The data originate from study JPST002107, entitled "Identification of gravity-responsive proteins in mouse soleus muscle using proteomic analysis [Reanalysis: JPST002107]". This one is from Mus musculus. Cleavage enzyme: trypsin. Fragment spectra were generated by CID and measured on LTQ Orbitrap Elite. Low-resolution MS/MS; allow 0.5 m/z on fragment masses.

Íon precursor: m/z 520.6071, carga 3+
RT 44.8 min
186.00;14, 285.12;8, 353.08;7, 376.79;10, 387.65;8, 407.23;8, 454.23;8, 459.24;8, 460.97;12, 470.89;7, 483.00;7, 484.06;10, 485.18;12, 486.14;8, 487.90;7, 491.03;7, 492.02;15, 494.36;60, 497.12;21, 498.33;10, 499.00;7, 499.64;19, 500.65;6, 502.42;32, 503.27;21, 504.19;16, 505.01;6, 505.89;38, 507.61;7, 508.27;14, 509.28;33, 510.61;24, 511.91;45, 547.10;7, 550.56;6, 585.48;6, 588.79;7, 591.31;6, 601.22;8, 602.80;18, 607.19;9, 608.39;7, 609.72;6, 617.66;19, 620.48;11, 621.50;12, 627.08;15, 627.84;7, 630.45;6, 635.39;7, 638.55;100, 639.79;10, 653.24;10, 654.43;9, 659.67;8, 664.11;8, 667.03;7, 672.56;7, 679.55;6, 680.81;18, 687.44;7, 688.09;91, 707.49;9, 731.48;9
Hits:
1. ANVAK(cam)PGLVDDFEK: 45%
Observed mass: 1558.799 Da
Assignments:
186.00;14 <b2>, 285.12;8 <b3>, 353.08;7 <?>, 376.79;10 <y6²⁺>, 387.65;8 <?>, 407.23;8 <?>, 454.23;8 <b9²⁺>, 459.24;8 <?>, 460.97;12 <?>, 470.89;7 <?>, 483.00;7 <?>, 484.06;10 <?>, 485.18;12 <?>, 486.14;8 <?>, 487.90;7 <?>, 491.03;7 <?>, 492.02;15 <?>, 494.36;60 <?>, 497.12;21 <y13³⁺>, 498.33;10 <?>, 499.00;7 <?>, 499.64;19 <?>, 500.65;6 <?>, 502.42;32 <?>, 503.27;21 <?>, 504.19;16 <?>, 505.01;6 <?>, 505.89;38 <?>, 507.61;7 <?>, 508.27;14 <?>, 509.28;33 <?>, 510.61;24 <y9²⁺>, 511.91;45 <b10²⁺>, 547.10;7 <?>, 550.56;6 <?>, 585.48;6 <?>, 588.79;7 <?>, 591.31;6 <?>, 601.22;8 <?>, 602.80;18 <y10²⁺>, 607.19;9 <?>, 608.39;7 <?>, 609.72;6 <?>, 617.66;19 <?>, 620.48;11 <?>, 621.50;12 <?>, 627.08;15 <?>, 627.84;7 <?>, 630.45;6 <?>, 635.39;7 <?>, 638.55;100 <y11²⁺>, 639.79;10 <?>, 653.24;10 <y5>, 654.43;9 <?>, 659.67;8 <?>, 664.11;8 <?>, 667.03;7 <?>, 672.56;7 <?>, 679.55;6 <?>, 680.81;18 <?>, 687.44;7 <?>, 688.09;91 <y12²⁺>, 707.49;9 <b13²⁺>, 731.48;9 <?>